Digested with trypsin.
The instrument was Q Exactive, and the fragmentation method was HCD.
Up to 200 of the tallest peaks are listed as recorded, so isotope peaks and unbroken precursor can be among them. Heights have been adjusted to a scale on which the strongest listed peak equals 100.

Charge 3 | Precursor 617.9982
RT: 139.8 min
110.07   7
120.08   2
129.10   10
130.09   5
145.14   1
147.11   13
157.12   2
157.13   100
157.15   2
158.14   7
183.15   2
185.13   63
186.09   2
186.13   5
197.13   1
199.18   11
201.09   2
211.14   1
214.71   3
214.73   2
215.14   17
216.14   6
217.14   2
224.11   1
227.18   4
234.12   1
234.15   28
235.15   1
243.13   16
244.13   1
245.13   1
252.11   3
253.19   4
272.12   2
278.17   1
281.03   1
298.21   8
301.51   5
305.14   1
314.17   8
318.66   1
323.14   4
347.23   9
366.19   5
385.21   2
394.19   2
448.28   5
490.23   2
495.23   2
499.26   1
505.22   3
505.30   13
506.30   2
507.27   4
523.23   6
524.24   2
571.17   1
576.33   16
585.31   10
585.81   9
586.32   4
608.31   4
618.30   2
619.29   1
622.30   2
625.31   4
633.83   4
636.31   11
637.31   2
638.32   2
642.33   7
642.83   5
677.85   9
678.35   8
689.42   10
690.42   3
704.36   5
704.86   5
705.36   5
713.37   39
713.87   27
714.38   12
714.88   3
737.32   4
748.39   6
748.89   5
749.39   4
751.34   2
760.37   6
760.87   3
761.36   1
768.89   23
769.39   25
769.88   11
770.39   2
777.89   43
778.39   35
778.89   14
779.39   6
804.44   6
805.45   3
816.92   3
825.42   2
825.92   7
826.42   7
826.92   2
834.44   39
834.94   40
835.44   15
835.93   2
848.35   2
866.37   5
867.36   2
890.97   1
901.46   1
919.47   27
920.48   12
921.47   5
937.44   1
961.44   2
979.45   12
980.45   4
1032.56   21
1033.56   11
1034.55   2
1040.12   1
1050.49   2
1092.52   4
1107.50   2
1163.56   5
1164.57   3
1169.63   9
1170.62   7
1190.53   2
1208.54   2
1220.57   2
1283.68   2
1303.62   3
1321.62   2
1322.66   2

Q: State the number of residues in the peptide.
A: It has 18 residues.

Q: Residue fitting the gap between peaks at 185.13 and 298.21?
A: Here the gap is 113.08, a match for leucine or isoleucine (L/I) with its residue mass of 113.08.

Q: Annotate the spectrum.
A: a2 157.13 | b2 185.13 | y15²⁺ 777.89 | y16²⁺+i 834.94 | y14²⁺ 713.37 | y16²⁺ 834.44 | y15²⁺+i 778.39 | y2 234.15 | y14²⁺+i 713.87 | y9 919.47 | y15-NH3²⁺ 769.39 | y15-H2O²⁺ 768.89 | y10 1032.56 | internal-TL 215.14 | internal-IE 243.13 | y6 576.33 | y16²⁺+2i 835.44 | y15²⁺+2i 778.89 | y5 505.30 | y1 147.11 | y9+i 920.48 | y14²⁺+2i 714.38 | y10+i 1033.56 | internal-LI-CO 199.18 | y11²⁺ 585.31 | y7 689.42 | y1-H2O 129.10 | y3 347.23 | y11²⁺+i 585.81 | y11 1169.63 | y13²⁺ 677.85 | b3 298.21 | internal-IEA 314.17 | y13²⁺+i 678.35 | Imm-H 110.07 | y12²⁺ 642.33 | y16-NH3²⁺+i 826.42 | a2+i 158.14 | y16-NH3²⁺ 825.92 | y2-H2O 216.14 | y8 804.44 | y15²⁺+3i 779.39 | y4 448.28 | y12²⁺+i 642.83 | b2+i 186.13 | y14-H2O²⁺+2i 705.36 | y14-H2O²⁺ 704.36 | y14-H2O²⁺+i 704.86 | y1-NH3 130.09 | y11²⁺+2i 586.32 | internal-LI 227.18 | y12-NH3²⁺ 633.83 | internal-NH 252.11 | y7+i 690.42 | y8+i 805.45 | y14²⁺+3i 714.88 | internal-AANH 394.19 | y5+i 506.30 | y16-H2O²⁺ 825.42 | y16-NH3²⁺+2i 826.92 | internal-IEAA 385.21 | y10+2i 1034.55 | internal-EA 201.09 | internal-AN 186.09 | y2-H2O+i 217.14 | y2+i 235.15 | y9-H2O 901.46 | internal-IE+i 244.13 | y17²⁺ 890.97 | internal-TL-H2O 197.13

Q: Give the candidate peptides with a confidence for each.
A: ALIEAANHIDDIAGTLSK, very strong, 99%

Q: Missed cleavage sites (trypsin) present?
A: None.

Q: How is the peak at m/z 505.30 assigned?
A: At m/z 505.30: y5, corresponding to the last 5 residues (GTLSK), charge 1+.